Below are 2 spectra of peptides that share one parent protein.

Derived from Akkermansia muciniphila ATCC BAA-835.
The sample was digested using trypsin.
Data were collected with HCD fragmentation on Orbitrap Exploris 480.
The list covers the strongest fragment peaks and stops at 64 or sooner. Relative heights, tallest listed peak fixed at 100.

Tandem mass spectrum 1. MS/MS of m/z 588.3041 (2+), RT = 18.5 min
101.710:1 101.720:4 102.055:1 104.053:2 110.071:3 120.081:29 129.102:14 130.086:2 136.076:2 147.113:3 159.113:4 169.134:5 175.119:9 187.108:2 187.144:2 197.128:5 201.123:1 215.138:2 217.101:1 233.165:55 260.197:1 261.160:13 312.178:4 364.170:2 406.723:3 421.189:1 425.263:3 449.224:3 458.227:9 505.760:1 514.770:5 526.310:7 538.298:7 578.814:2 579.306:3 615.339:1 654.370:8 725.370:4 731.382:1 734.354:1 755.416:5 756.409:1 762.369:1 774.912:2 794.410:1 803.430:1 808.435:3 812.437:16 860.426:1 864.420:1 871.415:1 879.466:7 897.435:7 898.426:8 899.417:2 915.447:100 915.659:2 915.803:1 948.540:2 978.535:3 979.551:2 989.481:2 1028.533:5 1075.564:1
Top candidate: FICGTQTLHR (99%)
Matched peaks: {"915.447": "y8", "233.165": "a2", "120.081": "immonium F", "812.437": "y7", "261.160": "b2", "458.227": "y8++", "175.119": "y1", "898.426": "y8-NH3", "654.370": "y5", "897.435": "y8-H2O", "526.310": "y4", "1028.533": "y9", "197.128": "TL-H2O internal", "514.770": "y9++", "755.416": "y6", "312.178": "y2", "110.071": "immonium H", "425.263": "y3", "449.224": "y8-H2O++", "406.723": "y7++", "215.138": "TL internal", "364.170": "b3", "187.144": "TL-CO internal", "505.760": "y9-H2O++", "217.101": "IC internal", "421.189": "b4"}

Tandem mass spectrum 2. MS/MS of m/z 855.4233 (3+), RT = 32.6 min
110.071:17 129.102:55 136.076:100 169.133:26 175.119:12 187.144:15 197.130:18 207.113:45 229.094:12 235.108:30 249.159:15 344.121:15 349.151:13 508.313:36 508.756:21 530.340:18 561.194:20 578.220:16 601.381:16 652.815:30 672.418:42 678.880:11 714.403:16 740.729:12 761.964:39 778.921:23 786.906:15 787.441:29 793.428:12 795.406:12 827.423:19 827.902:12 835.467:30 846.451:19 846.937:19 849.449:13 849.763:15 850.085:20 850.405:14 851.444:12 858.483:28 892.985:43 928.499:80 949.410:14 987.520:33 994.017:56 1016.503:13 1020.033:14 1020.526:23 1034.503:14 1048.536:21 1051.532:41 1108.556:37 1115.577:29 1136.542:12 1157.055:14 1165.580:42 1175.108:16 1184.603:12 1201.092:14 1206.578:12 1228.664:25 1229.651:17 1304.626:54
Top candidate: YANNDMADLEAKLQEADAAGARVK (99%)
Matched peaks: {"136.076": "immonium Y", "928.499": "y18++", "994.017": "y19++", "129.102": "y1-H2O", "207.113": "a2", "892.985": "y17++", "1165.580": "y22++", "672.418": "y7", "1051.532": "y20++", "1108.556": "y21++", "987.520": "y10", "235.108": "b2", "835.467": "y16++", "1115.577": "y11", "787.441": "y8", "858.483": "y9", "1228.664": "y12", "778.921": "y15++", "561.194": "b5-NH3", "530.340": "y5", "601.381": "y6", "714.403": "y14++", "578.220": "b5", "344.121": "NND internal", "1201.092": "y23++", "1157.055": "y22-NH3++", "349.151": "b3", "229.094": "NN internal", "678.880": "y13++"}

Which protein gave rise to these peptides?
2-amino-3-ketobutyrate coenzyme A ligase (kbl, B2ULD3).

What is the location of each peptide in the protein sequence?
FICGTQTLHR (82-91), YANNDMADLEAKLQEADAAGARVK (154-177).

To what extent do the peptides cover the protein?
34 of 399 residues covered (9%).